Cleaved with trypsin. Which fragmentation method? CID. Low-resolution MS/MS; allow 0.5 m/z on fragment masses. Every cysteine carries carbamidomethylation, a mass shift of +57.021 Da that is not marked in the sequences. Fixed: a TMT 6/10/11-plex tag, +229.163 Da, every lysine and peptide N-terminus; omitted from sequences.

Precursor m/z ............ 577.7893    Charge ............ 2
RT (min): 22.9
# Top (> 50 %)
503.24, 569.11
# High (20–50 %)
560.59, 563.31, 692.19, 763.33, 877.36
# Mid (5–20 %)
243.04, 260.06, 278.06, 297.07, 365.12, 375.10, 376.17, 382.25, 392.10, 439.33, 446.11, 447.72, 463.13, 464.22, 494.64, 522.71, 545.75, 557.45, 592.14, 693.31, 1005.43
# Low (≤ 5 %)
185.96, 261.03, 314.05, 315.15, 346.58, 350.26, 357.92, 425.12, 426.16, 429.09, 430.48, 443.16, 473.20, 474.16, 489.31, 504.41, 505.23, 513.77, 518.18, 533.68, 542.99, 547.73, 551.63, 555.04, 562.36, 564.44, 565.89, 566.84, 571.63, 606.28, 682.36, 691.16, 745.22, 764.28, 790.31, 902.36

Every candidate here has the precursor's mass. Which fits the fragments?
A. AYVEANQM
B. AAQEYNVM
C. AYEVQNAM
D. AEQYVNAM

A
b and y ions matched in the spectrum: 11 for A, 1 for B, 6 for C and 2 for D.

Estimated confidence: 0.99
What each peak is:
mz,ion
260.06,y2-H2O+
278.06,y2+
375.10,y3-NH3+
392.10,y3+
463.13,y4+
464.22,b2+
563.31,b3+
564.44,b3+ iso1
569.11,prec-H2O++
592.14,y5+
691.16,y6+
692.19,b4+
693.31,b4+ iso1
763.33,b5+
764.28,b5+ iso1
877.36,b6+
1005.43,b7+